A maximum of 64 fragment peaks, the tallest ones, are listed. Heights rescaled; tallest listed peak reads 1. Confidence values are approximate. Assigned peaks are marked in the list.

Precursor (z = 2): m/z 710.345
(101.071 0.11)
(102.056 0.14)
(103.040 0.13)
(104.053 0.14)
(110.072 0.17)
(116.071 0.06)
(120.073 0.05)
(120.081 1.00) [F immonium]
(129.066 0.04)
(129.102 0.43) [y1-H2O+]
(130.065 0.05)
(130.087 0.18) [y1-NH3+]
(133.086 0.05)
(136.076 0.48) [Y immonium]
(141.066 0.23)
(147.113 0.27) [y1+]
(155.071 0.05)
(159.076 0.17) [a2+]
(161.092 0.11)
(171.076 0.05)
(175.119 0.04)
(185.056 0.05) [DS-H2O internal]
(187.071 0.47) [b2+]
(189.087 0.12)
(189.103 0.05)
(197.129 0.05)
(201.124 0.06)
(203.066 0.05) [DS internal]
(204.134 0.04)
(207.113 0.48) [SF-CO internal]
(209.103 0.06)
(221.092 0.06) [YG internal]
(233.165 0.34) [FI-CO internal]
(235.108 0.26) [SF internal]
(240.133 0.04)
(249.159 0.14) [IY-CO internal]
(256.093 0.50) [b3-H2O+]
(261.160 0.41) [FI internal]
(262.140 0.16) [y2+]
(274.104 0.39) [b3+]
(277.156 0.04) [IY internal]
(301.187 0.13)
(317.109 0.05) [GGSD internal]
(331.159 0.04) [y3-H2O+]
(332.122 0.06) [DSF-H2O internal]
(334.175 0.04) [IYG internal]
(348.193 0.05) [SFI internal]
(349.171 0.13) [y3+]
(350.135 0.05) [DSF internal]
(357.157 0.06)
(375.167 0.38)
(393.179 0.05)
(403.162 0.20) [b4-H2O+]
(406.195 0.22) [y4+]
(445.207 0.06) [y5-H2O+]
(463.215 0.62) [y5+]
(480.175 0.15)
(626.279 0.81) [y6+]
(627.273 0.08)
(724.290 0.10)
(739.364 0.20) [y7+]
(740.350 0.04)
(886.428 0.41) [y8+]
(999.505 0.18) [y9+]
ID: ADSFIFIYGGSDK (prob. 0.99)
Modifications: none | Molecular formula: C66H94N14O21 | Calculated monoisotopic mass: 1418.6718 Da | Intensity explained: 76% | Backbone bonds with an ion: 11 of 12 | Neutral mass: 1418.675 Da

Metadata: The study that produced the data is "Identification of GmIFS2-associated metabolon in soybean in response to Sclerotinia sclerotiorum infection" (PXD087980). Taxon: Glycine max. The study looks for proteins that associate with soybean isoflavone synthase 2 (GmIFS2) in stems infected with Sclerotinia sclerotiorum, to characterise the isoflavonoid metabolon linked to glyceollin biosynthesis. GmIFS2-YFP transgenic plants were pulled down with anti-GFP beads and compared with wild-type extracts spiked with recombinant YFP, with three biological replicates per group. Conditions of this sample: strain: Williams 82; material: stem; genotype: GmIFS2-YFP transgenic; treatment: Sclerotinia sclerotiorum infection; extract: anti-GFP co-immunoprecipitation. The peptides result from digestion with trypsin. Instrument: Q Exactive.